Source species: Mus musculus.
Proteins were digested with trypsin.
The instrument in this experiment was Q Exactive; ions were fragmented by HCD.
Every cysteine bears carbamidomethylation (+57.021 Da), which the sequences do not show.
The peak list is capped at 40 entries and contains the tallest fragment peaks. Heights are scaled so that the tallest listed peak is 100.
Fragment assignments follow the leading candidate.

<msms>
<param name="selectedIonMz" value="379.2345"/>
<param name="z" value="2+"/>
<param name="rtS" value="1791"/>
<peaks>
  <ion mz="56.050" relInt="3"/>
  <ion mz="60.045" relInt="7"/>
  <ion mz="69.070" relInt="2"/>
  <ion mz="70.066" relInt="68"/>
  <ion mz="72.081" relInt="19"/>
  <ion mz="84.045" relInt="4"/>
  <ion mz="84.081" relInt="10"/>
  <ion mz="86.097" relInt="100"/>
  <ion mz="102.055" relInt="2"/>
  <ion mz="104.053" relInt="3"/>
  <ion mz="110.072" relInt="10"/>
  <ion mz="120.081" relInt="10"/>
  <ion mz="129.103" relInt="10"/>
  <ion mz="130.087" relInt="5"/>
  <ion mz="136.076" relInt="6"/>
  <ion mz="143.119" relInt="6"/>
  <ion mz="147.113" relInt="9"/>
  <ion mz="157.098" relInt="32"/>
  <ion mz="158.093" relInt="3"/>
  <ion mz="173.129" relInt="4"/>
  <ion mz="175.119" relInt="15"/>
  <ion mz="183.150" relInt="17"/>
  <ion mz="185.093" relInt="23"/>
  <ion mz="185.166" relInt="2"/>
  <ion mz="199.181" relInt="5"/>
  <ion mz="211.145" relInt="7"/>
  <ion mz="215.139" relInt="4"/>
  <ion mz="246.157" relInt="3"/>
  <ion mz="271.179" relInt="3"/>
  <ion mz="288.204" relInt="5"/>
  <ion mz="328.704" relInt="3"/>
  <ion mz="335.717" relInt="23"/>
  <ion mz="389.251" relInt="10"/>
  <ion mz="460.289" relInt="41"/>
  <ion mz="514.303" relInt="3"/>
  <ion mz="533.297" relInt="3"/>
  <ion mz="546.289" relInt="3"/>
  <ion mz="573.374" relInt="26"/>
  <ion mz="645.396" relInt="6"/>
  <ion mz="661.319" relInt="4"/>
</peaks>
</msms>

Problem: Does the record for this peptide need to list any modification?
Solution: No.

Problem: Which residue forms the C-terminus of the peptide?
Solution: Arginine, symbol R.

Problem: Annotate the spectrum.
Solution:
mz,ion
60.045,a1
70.066,P immonium
86.097,L/I immonium
157.098,a2
158.093,y1-NH3
175.119,y1
183.150,PI-CO internal
185.093,b2
211.145,PI internal
215.139,TI internal
271.179,y2-NH3
288.204,y2
335.717,y6++
389.251,y3
460.289,y4
573.374,y5

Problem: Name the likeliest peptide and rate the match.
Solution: SPIATIR
Match probability: 0.99
Other candidates: nothing close

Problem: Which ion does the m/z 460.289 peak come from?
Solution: That's y4 at m/z 460.289, in other words the last 4 residues (ATIR), charge 1+.

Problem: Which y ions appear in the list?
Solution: y1, y2, y3, y4, y5 and y6.